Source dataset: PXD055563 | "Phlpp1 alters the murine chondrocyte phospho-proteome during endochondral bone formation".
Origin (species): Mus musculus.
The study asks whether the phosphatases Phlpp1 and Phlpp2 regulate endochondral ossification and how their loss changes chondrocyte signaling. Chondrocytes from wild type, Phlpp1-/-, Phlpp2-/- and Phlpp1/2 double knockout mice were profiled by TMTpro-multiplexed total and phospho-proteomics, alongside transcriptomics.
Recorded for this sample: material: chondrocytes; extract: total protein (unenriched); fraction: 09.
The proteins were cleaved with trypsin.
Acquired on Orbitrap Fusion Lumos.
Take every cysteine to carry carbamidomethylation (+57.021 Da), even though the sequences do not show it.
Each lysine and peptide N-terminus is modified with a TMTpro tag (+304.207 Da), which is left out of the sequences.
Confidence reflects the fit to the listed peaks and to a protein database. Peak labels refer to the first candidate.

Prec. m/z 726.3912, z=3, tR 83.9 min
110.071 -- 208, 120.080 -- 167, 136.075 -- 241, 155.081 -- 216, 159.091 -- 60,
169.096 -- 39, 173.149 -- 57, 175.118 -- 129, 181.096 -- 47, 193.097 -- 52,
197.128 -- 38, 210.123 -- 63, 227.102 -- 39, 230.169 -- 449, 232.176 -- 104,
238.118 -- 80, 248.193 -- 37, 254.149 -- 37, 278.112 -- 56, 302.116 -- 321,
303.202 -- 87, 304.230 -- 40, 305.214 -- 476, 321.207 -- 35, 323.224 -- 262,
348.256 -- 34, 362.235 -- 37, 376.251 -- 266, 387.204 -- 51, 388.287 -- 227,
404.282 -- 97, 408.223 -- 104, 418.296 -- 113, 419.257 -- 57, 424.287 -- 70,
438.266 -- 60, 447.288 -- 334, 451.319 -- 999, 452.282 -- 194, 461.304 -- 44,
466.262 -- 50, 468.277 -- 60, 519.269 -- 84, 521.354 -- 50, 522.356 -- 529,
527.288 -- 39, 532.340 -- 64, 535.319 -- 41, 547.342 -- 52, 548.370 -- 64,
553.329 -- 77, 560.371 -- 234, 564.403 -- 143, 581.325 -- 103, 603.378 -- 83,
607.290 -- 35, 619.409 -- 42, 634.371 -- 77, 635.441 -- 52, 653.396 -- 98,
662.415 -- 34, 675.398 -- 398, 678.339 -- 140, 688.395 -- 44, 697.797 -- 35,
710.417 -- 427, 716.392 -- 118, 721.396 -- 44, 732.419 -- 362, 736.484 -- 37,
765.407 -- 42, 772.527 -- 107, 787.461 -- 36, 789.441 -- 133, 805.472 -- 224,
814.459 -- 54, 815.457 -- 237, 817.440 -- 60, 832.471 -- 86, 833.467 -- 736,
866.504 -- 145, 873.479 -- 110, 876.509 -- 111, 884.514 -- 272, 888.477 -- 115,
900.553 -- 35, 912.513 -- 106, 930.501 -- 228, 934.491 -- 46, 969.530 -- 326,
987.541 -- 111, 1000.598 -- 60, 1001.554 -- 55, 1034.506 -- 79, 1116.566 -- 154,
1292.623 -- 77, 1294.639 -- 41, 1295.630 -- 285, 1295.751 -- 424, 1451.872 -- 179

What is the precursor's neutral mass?
2176.152 Da. Working: subtract the proton mass 1.00728 from the m/z, then multiply by 3.

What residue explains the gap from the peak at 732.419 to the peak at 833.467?
Subtraction gives 101.048, which matches the residue mass of threonine (T) (101.048).

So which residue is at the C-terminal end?
Lysine (K)

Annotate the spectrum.
451.319 (y1 +K); 522.356 (y2 +A); 653.396 (y3 +M); 710.417 (y4 +G); 873.479 (y5 +Y); 930.501 (y6 +G); 376.251 (b1 +A); 447.288 (b2 +A); 560.371 (b3 +L); 675.398 (b4 +D); 732.419 (b5 +G); 833.467 (b6 +T); 987.541 (b8 +PG); 815.457 (b6-H2O); 912.513 (b7-H2O); 969.530 (b8-H2O); 1116.566 (b9-H2O); 348.256 (a1); 805.472 (a6); 155.081 (internal-PG); 278.112 (internal-GYG); 302.116 (internal-PGM[Oxidation]); 136.075 (Imm-Y); 305.214 (cleaved tag)

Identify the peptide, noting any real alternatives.
AALDGTPGM[Oxidation]IGYGMAK (0.99)